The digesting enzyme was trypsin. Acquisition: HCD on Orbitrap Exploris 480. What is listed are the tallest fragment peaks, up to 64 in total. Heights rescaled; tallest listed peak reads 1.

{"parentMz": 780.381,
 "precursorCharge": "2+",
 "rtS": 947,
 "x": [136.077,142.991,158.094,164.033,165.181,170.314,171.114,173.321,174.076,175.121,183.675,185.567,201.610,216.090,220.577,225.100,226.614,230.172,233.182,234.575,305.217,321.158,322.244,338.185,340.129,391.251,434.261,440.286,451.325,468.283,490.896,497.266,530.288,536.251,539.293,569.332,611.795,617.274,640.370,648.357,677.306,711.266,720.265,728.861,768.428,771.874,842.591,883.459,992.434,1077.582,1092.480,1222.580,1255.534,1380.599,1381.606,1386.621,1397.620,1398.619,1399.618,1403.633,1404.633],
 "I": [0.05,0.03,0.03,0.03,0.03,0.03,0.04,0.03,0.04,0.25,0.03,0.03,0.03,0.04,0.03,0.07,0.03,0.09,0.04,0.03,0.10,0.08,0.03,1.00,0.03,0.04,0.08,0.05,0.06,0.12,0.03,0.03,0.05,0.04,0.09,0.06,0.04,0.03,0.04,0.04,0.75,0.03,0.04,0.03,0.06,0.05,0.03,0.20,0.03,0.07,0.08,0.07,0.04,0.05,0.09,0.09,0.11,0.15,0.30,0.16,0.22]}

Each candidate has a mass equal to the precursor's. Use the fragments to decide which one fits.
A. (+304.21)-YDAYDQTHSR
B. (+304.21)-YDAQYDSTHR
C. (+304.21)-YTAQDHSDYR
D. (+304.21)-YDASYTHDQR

(+304.21)-YTAQDHSDYR, listed as C. Totals of matched b and y ions: 3 for A, 3 for B, 11 for C and 3 for D.

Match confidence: firm, 99%
Interpreted peaks: 175.121: y1, 338.185: y2, 677.306: y5, 1092.480: y9, 468.283: b1, 569.332: b2, 640.370: b3, 768.428: b4, 883.459: b5, 1222.580: b8, 611.795: b8(2+), 158.094: y1-NH3, 321.158: y2-NH3, 440.286: a1, 771.874: precursor-NH3(2+), 225.100: int(HS), 340.129: int(DHS), 136.077: imm Y, 305.217: whole tag